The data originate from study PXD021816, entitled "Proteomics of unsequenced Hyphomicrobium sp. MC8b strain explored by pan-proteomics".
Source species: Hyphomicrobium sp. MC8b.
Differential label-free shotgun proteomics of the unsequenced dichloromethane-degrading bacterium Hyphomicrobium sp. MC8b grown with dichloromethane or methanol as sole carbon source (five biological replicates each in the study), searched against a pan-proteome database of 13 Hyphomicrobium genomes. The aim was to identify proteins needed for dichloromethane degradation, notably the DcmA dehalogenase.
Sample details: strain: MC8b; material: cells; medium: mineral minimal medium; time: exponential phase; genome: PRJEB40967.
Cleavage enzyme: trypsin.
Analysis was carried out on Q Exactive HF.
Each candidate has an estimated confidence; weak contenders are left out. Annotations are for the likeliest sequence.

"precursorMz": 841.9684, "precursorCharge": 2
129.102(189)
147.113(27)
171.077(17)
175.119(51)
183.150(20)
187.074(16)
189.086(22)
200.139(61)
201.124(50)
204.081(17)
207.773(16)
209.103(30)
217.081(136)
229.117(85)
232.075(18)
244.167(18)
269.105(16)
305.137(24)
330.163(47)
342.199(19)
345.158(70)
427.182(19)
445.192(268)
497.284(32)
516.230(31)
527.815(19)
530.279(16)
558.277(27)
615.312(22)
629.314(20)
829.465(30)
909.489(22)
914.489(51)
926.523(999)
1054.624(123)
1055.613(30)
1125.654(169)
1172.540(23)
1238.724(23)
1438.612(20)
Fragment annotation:
- y1, 175.119
- a2, 189.086
- int. AK, 200.139
- int. DI-CO, 201.124
- b2, 217.081
- int. DI, 229.117
- b3, 330.163
- int. IDI, 342.199
- b4-H2O, 427.182
- b4, 445.192
- y10++, 527.815
- a5, 530.279
- b5, 558.277
- b6, 629.314
- y8, 829.465
- y9-NH3, 909.489
- y9, 926.523
- y10, 1054.624
- y11, 1125.654
- y12, 1238.724
Best match: TDIDIAKPGPIMAGKR [confident, 99%]
Modifications: none | Calculated monoisotopic mass: 1681.9185 Da | Error: +2.2 ppm | Bonds covered: 8 of 15 | Order taken from the database: T1-D2, G9-K15